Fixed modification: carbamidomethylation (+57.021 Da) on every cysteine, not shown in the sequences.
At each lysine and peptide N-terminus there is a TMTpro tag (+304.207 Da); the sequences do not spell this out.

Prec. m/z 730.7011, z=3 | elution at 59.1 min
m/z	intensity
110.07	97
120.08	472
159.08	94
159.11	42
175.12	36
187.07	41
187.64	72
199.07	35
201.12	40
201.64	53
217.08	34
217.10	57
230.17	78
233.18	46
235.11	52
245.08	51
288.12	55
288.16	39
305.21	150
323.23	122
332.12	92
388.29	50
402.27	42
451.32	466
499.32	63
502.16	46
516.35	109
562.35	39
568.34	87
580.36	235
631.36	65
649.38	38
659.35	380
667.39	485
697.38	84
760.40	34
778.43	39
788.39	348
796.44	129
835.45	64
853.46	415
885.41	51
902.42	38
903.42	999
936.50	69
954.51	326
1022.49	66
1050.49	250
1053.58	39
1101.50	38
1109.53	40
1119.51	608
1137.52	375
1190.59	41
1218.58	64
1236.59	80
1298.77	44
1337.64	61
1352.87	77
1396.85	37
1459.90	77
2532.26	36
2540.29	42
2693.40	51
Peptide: PPCEDFSVTGESEK
Confidence in the match: 0.99
Formula: C82[13C]14H150N18[15N]4O33S; Monoisotopic mass: 2189.0807 Da; Share of listed intensity explained: 83%; Backbone bonds with an ion: 13 of 13; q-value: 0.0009; Neutral mass: 2189.081 Da; Peptide ends: one end was not made by the enzyme
Peak annotations: 903.42 b5, 1119.51 b7-H2O, 667.39 y3, 120.08 imm. F, 451.32 y1, 853.46 y5, 659.35 b3, 1137.52 b7, 788.39 b4, 954.51 y6, 1050.49 b6, 580.36 y2, 305.21 whole tag, 796.44 y4, 159.08 int(TG), 1236.59 b8, 936.50 y6-H2O, 1022.49 a6, 631.36 a3, 835.45 y5-H2O, 1218.58 b8-H2O, 499.32 b2, 1337.64 b9, 217.10 int(FS-H2O), 288.12 int(TGE), 235.11 int(FS), 885.41 b5-H2O, 245.08 int(ED), 502.16 int(PCED), 402.27 b1, 187.07 int(GE), 1109.53 a7, 201.12 int(VT), 1053.58 y7, 562.35 y2-H2O, 288.16 int(SVT), 778.43 y4-H2O, 649.38 y3-H2O, 199.07 int(ES-H2O), 760.40 a4, 217.08 int(ES)

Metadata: The sample was taken from Rattus norvegicus. Sample conditions: material: hippocampus; time: aged (70 weeks old at start); tmt mix: ethanol gavage and water gavage rats; fraction: 15. Protein cleavage by trypsin. Data were collected on Q Exactive HF.